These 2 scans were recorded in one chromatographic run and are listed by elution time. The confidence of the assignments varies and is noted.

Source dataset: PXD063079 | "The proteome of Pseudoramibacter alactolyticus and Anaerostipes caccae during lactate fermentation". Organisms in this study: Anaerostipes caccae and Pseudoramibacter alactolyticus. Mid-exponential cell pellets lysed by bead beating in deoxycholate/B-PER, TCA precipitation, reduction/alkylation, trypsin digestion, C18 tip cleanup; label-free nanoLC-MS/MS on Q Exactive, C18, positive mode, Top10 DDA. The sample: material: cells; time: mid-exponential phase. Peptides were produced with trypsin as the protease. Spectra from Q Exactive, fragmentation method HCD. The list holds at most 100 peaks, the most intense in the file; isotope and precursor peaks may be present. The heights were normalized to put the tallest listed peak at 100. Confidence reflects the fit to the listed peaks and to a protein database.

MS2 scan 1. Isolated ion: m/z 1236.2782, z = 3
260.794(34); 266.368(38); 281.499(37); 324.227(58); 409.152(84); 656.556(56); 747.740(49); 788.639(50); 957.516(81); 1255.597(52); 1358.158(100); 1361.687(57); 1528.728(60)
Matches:
1) NMYFPLLIPESMLQTEAEHVEGFAPEVAWVTR selected as M+2, probability 60%
Explained peaks: [(957.516, "y8"), (1361.687, "y12"), (409.152, "b3"), (1528.728, "b27-NH3 2+"), (324.227, "int. PLL")]

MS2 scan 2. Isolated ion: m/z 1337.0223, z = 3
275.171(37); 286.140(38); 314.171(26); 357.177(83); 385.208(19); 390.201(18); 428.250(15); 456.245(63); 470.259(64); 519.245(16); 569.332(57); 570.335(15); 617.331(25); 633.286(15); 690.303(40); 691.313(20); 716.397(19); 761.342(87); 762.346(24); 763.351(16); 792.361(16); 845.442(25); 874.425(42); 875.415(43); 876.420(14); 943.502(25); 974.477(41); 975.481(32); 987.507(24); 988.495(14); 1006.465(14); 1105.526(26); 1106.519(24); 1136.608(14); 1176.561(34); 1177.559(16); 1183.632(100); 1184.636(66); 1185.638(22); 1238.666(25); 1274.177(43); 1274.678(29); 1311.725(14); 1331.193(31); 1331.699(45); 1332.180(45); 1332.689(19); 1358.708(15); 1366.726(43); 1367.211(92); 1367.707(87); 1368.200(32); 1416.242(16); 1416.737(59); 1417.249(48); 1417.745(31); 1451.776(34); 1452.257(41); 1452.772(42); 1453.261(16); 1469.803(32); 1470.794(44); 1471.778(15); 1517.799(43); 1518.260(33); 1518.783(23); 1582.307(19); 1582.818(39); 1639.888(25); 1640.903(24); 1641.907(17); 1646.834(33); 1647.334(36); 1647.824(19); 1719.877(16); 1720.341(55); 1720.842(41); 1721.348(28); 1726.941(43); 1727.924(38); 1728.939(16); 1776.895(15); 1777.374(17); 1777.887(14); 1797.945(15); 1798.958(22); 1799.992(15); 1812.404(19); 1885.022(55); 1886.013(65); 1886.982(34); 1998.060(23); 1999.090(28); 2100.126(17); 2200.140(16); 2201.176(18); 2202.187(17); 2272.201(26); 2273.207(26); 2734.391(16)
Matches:
1) VDVAALFEEMAVADAGFATTISASGLGTKPVLIAGNEDQK selected as M+2, probability 99%
Explained peaks: [(275.171, "y2"), (390.201, "y3"), (519.245, "y4"), (633.286, "y5"), (690.303, "y6"), (761.342, "y7"), (874.425, "y8"), (987.507, "y9"), (1183.632, "y11"), (1311.725, "y12"), (1469.803, "y14"), (1639.888, "y16"), (1726.941, "y17"), (1797.945, "y18"), (1885.022, "y19"), (1998.060, "y20"), (2200.140, "y22"), (1331.193, "y27 2+"), (1366.726, "y28 2+"), (1416.242, "y29 2+"), (1451.776, "y30 2+"), (1719.877, "y34 2+"), (314.171, "b3"), (385.208, "b4"), (456.245, "b5"), (569.332, "b6"), (716.397, "b7"), (845.442, "b8"), (974.477, "b9"), (1105.526, "b10"), (1176.561, "b11"), (1452.257, "b30-H2O 2+"), (428.250, "a5"), (286.140, "int. DVA"), (357.177, "int. DVAA"), (570.335, "b6 M+1"), (691.313, "y6 M+1"), (762.346, "y7 M+1"), (763.351, "y7 M+2"), (975.481, "b9 M+1"), (1177.559, "b11 M+1"), (1184.636, "y11 M+1"), (1185.638, "y11 M+2"), (1331.699, "y27 2+ M+1"), (1416.737, "y29 2+ M+1"), (1417.249, "y29 2+ M+2"), (1417.745, "y29 2+ M+3"), (1470.794, "y14 M+1"), (1640.903, "y16 M+1"), (1641.907, "y16 M+2"), (1798.958, "y18 M+1"), (1886.013, "y19 M+1")]